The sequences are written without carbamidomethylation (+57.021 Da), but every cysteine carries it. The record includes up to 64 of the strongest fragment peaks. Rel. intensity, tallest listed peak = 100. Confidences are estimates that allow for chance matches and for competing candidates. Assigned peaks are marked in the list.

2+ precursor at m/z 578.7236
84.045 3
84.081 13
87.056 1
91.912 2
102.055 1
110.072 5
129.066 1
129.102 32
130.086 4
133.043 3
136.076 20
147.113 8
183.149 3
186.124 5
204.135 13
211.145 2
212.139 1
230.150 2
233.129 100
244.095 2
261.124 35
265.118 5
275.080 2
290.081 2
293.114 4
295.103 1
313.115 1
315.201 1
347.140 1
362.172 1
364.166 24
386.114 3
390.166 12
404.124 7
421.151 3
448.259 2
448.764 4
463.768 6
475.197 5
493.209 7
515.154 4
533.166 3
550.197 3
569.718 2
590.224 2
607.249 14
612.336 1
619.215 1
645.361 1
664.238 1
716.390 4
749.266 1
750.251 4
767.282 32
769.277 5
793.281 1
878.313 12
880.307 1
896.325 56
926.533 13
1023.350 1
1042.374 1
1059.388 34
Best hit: not identified
Measured neutral mass: 1155.433 Da

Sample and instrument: In terms of species, the sample is from Homo sapiens. Sample conditions: strain: U2OS; treatment: untreated; time: 0 h; extract: His10-SUMO-2 conjugate purification (denaturing). Ions fragmented via HCD.